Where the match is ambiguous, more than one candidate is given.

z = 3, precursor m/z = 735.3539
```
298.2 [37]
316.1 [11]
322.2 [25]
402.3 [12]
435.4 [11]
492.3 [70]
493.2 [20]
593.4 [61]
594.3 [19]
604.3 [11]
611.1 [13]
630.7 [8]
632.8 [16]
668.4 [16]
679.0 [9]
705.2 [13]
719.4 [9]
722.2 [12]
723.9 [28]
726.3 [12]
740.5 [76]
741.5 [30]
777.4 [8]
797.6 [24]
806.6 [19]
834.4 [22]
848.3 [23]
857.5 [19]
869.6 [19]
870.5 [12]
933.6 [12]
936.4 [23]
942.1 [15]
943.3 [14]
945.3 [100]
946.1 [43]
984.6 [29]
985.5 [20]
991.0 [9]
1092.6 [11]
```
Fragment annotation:
- b3-H2O, 298.2
- b3, 316.1
- y2, 322.2
- y3, 435.4
- y4, 492.3
- y4 iso1, 493.2
- y5, 593.4
- y5 iso1, 594.3
- b10^2+, 611.1
- b11^2+, 668.4
- b12-H2O^2+, 723.9
- y6, 740.5
- y6 iso1, 741.5
- b13-H2O^2+, 797.6
- b13^2+, 806.6
- y7, 869.6
- y7 iso1, 870.5
- b16^2+, 942.1
- y15^2+, 945.3
- y8, 984.6
- y8 iso1, 985.5
- b9, 1092.6
Candidate: DTVPLHWDQQDEFTGIFR
Estimated confidence: very high
Chemical formula: C100H142N26O31 | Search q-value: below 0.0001 | Observed mass: 2203.040 Da | Order not fixed by the main ion series: D1-V3, P4-Q9, F17-R18

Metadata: Source organism: Cutibacterium granulosum DSM 20700. Digestion: trypsin. The spectra come from Orbitrap Fusion Lumos, and fragmentation was by CID. Fragment masses are of low resolution, good to about 0.5 m/z.